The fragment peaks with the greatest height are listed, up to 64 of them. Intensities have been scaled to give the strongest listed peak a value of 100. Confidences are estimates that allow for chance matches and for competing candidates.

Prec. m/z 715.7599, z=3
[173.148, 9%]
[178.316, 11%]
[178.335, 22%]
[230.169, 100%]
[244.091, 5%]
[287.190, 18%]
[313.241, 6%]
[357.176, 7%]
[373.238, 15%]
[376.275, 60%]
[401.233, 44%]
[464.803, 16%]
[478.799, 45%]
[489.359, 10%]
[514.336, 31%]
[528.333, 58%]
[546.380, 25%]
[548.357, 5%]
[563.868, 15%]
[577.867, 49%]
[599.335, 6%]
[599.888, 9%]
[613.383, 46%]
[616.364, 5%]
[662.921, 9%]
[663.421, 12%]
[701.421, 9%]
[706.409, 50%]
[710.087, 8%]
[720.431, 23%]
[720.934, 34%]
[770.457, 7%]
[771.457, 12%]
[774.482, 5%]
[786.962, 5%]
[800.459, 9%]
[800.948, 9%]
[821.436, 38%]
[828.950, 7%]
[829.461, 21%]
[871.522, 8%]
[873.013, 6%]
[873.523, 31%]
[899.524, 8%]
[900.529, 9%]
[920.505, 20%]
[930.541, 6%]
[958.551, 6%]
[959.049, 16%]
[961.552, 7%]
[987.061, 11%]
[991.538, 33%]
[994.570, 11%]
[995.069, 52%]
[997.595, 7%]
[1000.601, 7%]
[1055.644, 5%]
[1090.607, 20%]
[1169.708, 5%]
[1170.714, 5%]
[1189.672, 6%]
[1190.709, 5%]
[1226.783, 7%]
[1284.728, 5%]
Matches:
  [TMT6plex]-GNPTK[TMT6plex]VVAVDC[Carbamidomethyl]GIK[TMT6plex] (confidence 0.99)
Molecular formula: C86[13C]12H168N21[15N]3O26S | Monoisotopic mass: 2144.2596 Da | Precursor mass error: -0.8 ppm | Intensity explained: 65% | Backbone bonds with an ion: 12 of 13 | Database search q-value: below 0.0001 | Protein match: Carbamoyl-phosphate synthase [ammonia], mitochondrial (CPS1, P31327) | Location: 215-228 | Species: Homo sapiens | Observed mass: 2144.258 Da
Interpreted peaks: [(230.169, "whole tag"), (287.190, "b1"), (373.238, "a2"), (376.275, "y1"), (401.233, "b2"), (478.799, "b5++"), (489.359, "y2"), (528.333, "b6++"), (546.380, "y3"), (577.867, "b7++"), (599.335, "b4"), (613.383, "b8++"), (662.921, "b9++"), (663.421, "b9++ 13C"), (706.409, "y4"), (710.087, "precursor-NH3+++"), (720.431, "b10++"), (720.934, "b10++ 13C"), (800.459, "b11++"), (821.436, "y5"), (828.950, "b12++"), (873.013, "y12++"), (920.505, "y6"), (991.538, "y7"), (1055.644, "b6"), (1090.607, "y8"), (1189.672, "y9")]

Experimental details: The sample was obtained from Homo sapiens. Sample conditions: material: cultured cells. The protease used was trypsin. Note that the data were acquired on Orbitrap Fusion Lumos with HCD fragmentation.